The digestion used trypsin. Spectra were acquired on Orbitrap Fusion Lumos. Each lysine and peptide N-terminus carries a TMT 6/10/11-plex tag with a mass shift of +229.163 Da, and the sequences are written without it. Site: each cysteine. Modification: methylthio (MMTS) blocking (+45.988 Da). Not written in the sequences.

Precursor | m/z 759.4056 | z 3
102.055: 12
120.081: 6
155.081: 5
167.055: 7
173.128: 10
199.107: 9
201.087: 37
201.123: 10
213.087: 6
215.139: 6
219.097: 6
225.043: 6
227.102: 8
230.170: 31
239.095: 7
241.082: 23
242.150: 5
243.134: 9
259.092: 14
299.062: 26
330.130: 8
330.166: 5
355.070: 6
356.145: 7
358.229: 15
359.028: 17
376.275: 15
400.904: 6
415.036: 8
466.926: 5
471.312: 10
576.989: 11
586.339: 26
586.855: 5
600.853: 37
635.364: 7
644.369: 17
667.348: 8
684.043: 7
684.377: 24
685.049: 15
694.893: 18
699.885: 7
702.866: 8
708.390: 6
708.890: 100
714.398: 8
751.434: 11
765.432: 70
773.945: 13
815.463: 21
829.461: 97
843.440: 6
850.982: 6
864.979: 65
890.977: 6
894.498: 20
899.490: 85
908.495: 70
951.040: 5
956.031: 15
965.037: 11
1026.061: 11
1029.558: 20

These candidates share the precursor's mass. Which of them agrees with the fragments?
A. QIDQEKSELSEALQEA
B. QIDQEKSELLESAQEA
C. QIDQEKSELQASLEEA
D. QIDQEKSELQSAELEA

The answer is C, QIDQEKSELQASLEEA.

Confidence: 99%
Assignments: 219.097: y2; 358.229: b1; 471.312: b2; 586.339: b3; 714.398: b4; 843.440: b5; 600.853: b6^2; 644.369: b7^2; 708.890: b8^2; 765.432: b9^2; 829.461: b10^2; 864.979: b11^2; 908.495: b12^2; 965.037: b13^2; 1029.558: b14^2; 201.087: y2-18; 330.130: y3-18; 635.364: b7-18^2; 699.885: b8-18^2; 899.490: b12-18^2; 956.031: b13-18^2; 173.128: internal-SL-28; 201.123: internal-SL; 215.139: internal-EL-28; 241.082: internal-EE-18; 242.150: internal-LQ; 243.134: internal-EL; 259.092: internal-EE; 330.166: internal-SEL; 102.055: imm(E); 230.170: intact tag